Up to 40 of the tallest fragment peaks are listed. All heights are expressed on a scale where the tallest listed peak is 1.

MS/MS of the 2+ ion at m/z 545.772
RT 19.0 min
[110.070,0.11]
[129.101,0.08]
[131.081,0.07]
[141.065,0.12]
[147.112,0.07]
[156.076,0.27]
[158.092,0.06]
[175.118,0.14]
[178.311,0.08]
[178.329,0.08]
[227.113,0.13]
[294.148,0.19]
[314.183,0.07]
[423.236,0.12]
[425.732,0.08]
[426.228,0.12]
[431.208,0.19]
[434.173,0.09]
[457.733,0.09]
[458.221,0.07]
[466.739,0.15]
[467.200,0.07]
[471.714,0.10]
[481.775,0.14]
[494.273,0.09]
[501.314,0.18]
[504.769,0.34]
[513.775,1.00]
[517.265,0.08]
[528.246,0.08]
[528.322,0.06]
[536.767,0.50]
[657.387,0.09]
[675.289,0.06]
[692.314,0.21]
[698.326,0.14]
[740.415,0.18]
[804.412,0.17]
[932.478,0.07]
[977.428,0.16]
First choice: GTQM[+15.9949]ILHM[+15.9949]K
ID confidence: 0.99
Not ruled out: none
PTMs: oxidation on M4 and oxidation on M8; Molecular formula: C45H79N13O14S2; Bonds covered: 7 of 8; Order not shown by the fragments: none
Interpreted peaks:
[110.070,0.11] Imm-H
[129.101,0.08] y1-H2O
[131.081,0.07] a2
[141.065,0.12] b2-H2O
[147.112,0.07] y1
[156.076,0.27] unknown
[158.092,0.06] unknown
[175.118,0.14] unknown
[178.311,0.08] unknown
[178.329,0.08] unknown
[227.113,0.13] unknown
[294.148,0.19] y2
[314.183,0.07] unknown
[423.236,0.12] unknown
[425.732,0.08] unknown
[426.228,0.12] unknown
[431.208,0.19] y3
[434.173,0.09] b4
[457.733,0.09] unknown
[458.221,0.07] y7-NH3 2+
[466.739,0.15] y7 2+
[467.200,0.07] unknown
[471.714,0.10] unknown
[481.775,0.14] unknown
[494.273,0.09] unknown
[501.314,0.18] unknown
[504.769,0.34] unknown
[513.775,1.00] prec-CH4SO 2+
[517.265,0.08] y8 2+
[528.246,0.08] unknown
[528.322,0.06] unknown
[536.767,0.50] prec-H2O 2+
[657.387,0.09] y5
[675.289,0.06] unknown
[692.314,0.21] unknown
[698.326,0.14] unknown
[740.415,0.18] y6-CH4SO
[804.412,0.17] y6
[932.478,0.07] y7
[977.428,0.16] unknown

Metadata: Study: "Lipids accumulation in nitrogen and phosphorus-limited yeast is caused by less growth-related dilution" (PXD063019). The study covers Yarrowia lipolytica and Rhodotorula toruloides. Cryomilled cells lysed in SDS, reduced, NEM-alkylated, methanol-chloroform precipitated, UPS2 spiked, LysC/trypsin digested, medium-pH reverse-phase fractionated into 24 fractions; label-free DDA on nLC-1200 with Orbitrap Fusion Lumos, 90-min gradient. Sample details: strain: IFO0880; material: cells; method: label-free data-dependent acquisition, Orbitrap Fusion Lumos. Enzymatic digestion was performed using trypsin. Which fragmentation method? HCD.